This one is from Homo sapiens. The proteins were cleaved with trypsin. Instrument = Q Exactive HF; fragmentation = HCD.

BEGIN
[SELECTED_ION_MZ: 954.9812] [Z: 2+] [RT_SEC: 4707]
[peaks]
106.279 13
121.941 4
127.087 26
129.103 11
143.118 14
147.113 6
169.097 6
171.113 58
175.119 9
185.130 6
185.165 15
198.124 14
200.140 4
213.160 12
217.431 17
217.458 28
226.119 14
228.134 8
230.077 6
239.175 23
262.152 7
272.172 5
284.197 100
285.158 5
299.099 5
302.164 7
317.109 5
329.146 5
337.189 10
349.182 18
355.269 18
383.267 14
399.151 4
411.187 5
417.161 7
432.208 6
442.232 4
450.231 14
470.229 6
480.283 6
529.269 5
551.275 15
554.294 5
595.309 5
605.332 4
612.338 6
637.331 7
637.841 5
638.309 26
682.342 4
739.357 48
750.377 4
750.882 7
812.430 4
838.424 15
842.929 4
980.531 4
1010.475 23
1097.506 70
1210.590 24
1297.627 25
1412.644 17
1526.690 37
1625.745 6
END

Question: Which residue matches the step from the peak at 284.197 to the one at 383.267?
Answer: The interval measures 99.070 and matches valine (V), residue mass 99.068.

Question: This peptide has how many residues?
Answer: 18 amino acid residues.

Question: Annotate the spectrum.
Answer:
| m/z | ion |
|---|---|
| 175.119 | y1+ |
| 262.152 | y2+ |
| 349.182 | y3+ |
| 450.231 | y4+ |
| 551.275 | y5+ |
| 638.309 | y6+ |
| 739.357 | y7+ |
| 838.424 | y8+ |
| 1010.475 | y9+ |
| 1097.506 | y10+ |
| 1210.590 | y11+ |
| 1297.627 | y12+ |
| 1412.644 | y13+ |
| 1526.690 | y14+ |
| 1625.745 | y15+ |
| 171.113 | b2+ |
| 284.197 | b3+ |
| 383.267 | b4+ |
| 612.338 | b6+ |
| 480.283 | b5-NH3+ |
| 595.309 | b6-NH3+ |
| 682.342 | b7-NH3+ |
| 143.118 | a2+ |
| 355.269 | a4+ |
| 185.130 | internal AL |
| 185.165 | internal LV-CO |
| 213.160 | internal LV |
| 230.077 | internal ND |
| 299.099 | internal NDS-H2O |
| 317.109 | internal NDS |
| 329.146 | internal VND |
| 442.232 | internal LVND |

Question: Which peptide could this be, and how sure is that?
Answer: VALVNDSLSD[Carbamidomethyl]VTSTTSSR, 90%

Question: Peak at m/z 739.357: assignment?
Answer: m/z 739.357 is assigned as y7+, that is, the last 7 residues (TSTTSSR), charge 1+.

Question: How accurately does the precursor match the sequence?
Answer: The calculated m/z is 954.9791, so the error is +2.2 ppm.

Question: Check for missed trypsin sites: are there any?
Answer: Missed sites: 0.

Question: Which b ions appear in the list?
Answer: b2, b3, b4 and b6.